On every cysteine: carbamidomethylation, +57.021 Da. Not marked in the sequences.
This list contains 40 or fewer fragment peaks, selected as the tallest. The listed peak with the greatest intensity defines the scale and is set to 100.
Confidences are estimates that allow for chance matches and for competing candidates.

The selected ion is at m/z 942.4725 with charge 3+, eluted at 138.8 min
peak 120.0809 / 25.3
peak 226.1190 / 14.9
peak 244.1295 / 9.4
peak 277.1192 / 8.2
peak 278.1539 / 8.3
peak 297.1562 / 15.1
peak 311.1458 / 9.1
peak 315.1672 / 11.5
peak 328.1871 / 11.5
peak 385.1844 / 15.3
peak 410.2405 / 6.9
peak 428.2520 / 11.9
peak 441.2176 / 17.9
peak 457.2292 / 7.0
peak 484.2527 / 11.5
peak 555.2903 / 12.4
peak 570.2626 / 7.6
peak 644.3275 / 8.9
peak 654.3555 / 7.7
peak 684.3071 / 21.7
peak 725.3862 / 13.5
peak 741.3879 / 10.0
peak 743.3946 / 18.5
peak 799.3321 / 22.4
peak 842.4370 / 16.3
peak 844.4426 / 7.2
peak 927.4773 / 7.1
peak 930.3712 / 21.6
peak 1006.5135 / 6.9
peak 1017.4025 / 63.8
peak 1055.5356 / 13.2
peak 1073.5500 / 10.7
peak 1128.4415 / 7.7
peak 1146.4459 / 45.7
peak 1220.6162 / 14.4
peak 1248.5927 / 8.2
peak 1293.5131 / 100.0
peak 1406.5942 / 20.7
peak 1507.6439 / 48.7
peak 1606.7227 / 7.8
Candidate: LDVVSYNDFLGQIIDQYTSVAVTGAH
P(correct): 0.90
Monoisotopic mass: 2824.3919 Da
Error: +1.3 ppm
Bond coverage: 8 of 25
Annotated peaks: {"y4": 385.1844, "y5": 484.2527, "y6": 555.2903, "y7": 654.3555, "y8": 741.3879, "y9": 842.4370, "y12": 1248.5927, "b3": 328.1871, "immonium F": 120.0809}

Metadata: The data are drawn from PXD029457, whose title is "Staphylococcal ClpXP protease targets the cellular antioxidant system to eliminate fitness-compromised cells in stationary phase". The sample comes from Staphylococcus aureus. The peptides result from digestion with trypsin. For these measurements the instrument was Orbitrap Fusion Lumos.